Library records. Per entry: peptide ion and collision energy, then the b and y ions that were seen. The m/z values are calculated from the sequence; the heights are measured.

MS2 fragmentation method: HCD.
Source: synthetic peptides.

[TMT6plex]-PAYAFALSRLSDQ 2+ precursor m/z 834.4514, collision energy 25
[
147.076 20 y1
262.103 10 y2
398.260 50 b2
561.323 60 b3
603.845 30 b9^2
632.361 40 b4
660.387 20 b10^2
703.903 30 b11^2
705.353 20 y6
761.417 999 b12^2
779.429 30 b5
818.437 20 y7
850.466 30 b6
963.550 30 b7
1036.542 30 y9
1050.582 10 b8
1107.579 30 y10
1270.643 30 y11
1341.680 10 y12
]

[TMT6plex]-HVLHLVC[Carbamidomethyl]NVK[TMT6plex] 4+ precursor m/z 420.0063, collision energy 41
[
184.118 10 b1^2
233.652 20 b2^2
290.194 30 b3^2
358.724 899 b4^2
367.229 270 b1
376.276 999 y1
415.266 200 b5^2
464.800 30 b6^2
466.298 430 b2
475.344 60 y2
579.382 899 b3
589.387 10 y3
716.440 150 b4
829.525 10 b5
]

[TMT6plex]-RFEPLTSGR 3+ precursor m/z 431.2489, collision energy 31
[
175.119 150 y1
193.639 150 b1^2
210.614 20 y4^2
232.140 30 y2
267.173 60 b2^2
315.682 90 y6^2
319.172 150 y3
331.695 999 b3^2
380.221 150 b4^2
386.271 20 b1
420.220 599 y4
436.763 140 b5^2
487.287 110 b6^2
530.803 90 b7^2
533.304 190 y5
559.314 160 b8^2
630.357 789 y6
662.382 40 b3
759.400 40 y7
872.519 10 b5
906.468 40 y8
]

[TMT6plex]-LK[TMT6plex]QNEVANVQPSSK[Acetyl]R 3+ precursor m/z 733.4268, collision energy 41
[
175.119 390 y1
343.254 180 b1
345.224 70 y2
350.760 100 b2^2
414.789 130 b3^2
432.257 80 y3
471.810 340 b4^2
519.289 100 y4
536.332 999 b5^2
585.866 330 b6^2
616.341 599 y5
621.385 260 b7^2
678.406 330 b8^2
700.512 70 b2
727.940 40 b9^2
744.400 150 y6
828.571 30 b3
843.468 110 y7
942.614 50 b4
957.511 80 y8
1028.548 150 y9
1071.656 70 b5
1127.617 70 y10
1256.659 30 y11
1355.805 20 b8
]

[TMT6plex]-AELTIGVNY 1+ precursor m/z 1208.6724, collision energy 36
[
296.124 20 y2
301.207 270 b1
430.250 999 b2
543.334 739 b3
644.382 959 b4
757.466 220 b5
814.487 559 b6
913.556 70 b7
1027.599 30 b8
]

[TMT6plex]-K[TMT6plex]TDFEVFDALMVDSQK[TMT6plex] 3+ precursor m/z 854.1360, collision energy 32
[
376.276 160 y1
402.255 180 b3^2
403.234 10 y5^2
468.755 10 y6^2
475.789 10 b4^2
504.334 70 y2
540.310 280 b5^2
587.428 10 b1
589.845 280 b6^2
591.366 290 y3
663.379 140 b7^2
706.393 440 y4
720.892 879 b8^2
756.411 999 b9^2
803.503 30 b3
805.462 350 y5
812.953 569 b10^2
878.473 170 b11^2
879.453 30 y13^2
928.007 70 b12^2
936.502 320 y6
950.571 10 b4
985.521 80 b13^2
1029.037 10 b14^2
1049.586 110 y7
1079.614 50 b5
1093.066 20 b15^2
1120.623 80 y8
1178.682 40 b6
1235.650 60 y9
1325.751 20 b7
1382.719 50 y10
1440.777 40 b8
1511.815 30 b9
1624.899 30 b10
1757.898 20 y13
]

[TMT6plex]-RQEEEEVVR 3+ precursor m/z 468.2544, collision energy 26
[
175.119 699 y1
193.639 60 b1^2
257.669 60 b2^2
274.187 150 y2
322.190 390 b3^2
373.256 250 y3
386.711 290 b4^2
451.232 280 b5^2
502.298 240 y4
515.754 839 b6^2
565.288 999 b7^2
614.822 849 b8^2
631.341 370 y5
760.384 160 y6
]

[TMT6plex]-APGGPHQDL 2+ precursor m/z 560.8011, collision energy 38
[
132.102 70 y1
247.129 20 y2
301.207 280 b1
373.711 529 b6^2
375.187 40 y3
398.260 10 b2
437.740 400 b7^2
455.282 90 b3
495.254 539 b8^2
512.303 999 b4
609.356 120 b5
723.342 10 y7
746.415 220 b6
820.395 90 y8
]